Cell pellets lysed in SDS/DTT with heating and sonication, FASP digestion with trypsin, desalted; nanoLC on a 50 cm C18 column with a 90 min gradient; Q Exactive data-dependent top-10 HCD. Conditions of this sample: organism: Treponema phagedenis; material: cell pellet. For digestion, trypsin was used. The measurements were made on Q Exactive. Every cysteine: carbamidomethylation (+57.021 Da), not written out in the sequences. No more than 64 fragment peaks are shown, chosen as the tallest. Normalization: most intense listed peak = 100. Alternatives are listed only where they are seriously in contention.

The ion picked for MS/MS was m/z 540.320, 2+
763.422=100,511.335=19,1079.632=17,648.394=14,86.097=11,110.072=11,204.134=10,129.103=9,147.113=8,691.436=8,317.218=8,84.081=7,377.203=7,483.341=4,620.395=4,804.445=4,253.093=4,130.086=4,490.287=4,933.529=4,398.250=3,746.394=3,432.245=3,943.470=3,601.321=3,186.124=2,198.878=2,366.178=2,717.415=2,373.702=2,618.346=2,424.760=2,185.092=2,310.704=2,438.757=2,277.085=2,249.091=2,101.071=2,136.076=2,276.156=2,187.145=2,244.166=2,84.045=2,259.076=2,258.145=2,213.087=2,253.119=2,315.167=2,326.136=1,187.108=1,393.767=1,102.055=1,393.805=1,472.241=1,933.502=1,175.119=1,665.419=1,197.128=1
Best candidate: RGALLHDIGK
Match confidence: near certain, 99%
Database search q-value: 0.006
Marked peaks: 84.081 immonium K-NH3, 86.097 immonium L/I, 110.072 immonium H, 129.103 y1-H2O, 130.086 y1-NH3, 147.113 y1, 186.124 y2-H2O, 187.108 y2-NH3, 204.134 y2, 253.093 HD internal, 317.218 y3, 366.178 LHD internal, 373.702 b7-NH3 2+, 398.250 b4, 432.245 y4, 438.757 b8 2+, 483.341 a5, 511.335 b5, 620.395 a6, 648.394 b6, 746.394 b7-NH3, 763.422 b7, 933.529 b9, 1079.632 prec
Further peaks fit a co-eluting peptide: M(ox)ESVQITEK [z=2] - 276.156 y2, 277.085 b2, 377.203 y3, 490.287 y4, 618.346 y5, 717.415 y6, 804.445 y7